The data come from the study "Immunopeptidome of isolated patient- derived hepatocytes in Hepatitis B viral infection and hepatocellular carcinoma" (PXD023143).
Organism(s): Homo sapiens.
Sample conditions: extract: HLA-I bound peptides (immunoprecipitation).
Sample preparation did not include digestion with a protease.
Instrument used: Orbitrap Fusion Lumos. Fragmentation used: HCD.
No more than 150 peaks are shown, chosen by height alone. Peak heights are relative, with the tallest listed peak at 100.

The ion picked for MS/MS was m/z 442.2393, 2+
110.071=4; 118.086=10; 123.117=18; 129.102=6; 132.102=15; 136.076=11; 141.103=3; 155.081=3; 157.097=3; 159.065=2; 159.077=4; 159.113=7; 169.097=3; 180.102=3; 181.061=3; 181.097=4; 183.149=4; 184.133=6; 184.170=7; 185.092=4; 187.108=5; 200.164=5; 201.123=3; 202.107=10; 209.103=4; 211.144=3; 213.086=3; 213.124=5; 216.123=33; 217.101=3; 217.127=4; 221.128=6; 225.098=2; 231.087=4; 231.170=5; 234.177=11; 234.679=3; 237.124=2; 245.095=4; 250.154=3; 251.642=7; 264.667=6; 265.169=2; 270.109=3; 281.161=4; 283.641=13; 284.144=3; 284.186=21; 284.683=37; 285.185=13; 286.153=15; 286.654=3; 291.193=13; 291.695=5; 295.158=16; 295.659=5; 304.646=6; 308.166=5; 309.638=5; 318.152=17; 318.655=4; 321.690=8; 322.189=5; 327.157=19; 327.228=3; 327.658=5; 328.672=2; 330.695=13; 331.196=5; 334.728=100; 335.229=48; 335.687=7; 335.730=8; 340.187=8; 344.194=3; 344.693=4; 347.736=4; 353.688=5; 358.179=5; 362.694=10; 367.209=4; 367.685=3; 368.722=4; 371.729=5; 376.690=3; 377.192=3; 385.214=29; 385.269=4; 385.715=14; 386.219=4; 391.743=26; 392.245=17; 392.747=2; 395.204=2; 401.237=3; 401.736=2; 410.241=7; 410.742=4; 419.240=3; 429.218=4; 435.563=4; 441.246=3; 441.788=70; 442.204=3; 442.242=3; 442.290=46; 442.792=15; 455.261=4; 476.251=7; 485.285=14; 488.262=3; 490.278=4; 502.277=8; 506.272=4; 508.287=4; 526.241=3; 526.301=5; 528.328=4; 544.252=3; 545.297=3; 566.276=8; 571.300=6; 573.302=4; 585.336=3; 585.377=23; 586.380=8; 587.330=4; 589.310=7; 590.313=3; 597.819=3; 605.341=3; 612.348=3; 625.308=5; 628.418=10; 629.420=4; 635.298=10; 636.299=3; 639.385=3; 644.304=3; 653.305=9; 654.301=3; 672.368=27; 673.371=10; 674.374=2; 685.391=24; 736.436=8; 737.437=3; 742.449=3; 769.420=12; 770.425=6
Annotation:
H immonium: 110.071
y1: 132.102
b2-CH4SO: 181.097
a2: 217.101
y2: 231.170
b2: 245.095
b5^2: 283.641
b5^2+i: 284.144
b6-H2O^2: 318.152
b6-H2O^2+i: 318.655
b6^2: 327.157
b6^2+i: 327.658
b3: 358.179
b7-H2O^2: 367.685
y7^2: 368.722
b7^2: 376.690
precursor-CH4SO^2: 410.241
precursor-CH4SO^2+i: 410.742
b4: 429.218
precursor^2: 442.242
y4: 455.261
b5-CH4SO: 502.277
y5-H2O: 508.287
y5: 526.301
b5: 566.276
b6-CH4SO: 589.310
b6-CH4SO+i: 590.313
b6-H2O: 635.298
b6-H2O+i: 636.299
y6: 639.385
b6: 653.305
y7: 736.436
y7+i: 737.437
Matches:
1. M[+15.9949]PLAHSVL 99%
Modifications: oxidation on M1
Chemical formula: C39H66N10O11S
Explained intensity: 16%
Bonds covered: 7 of 7
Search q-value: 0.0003
Species: Homo sapiens
Residues whose order the peaks leave open: none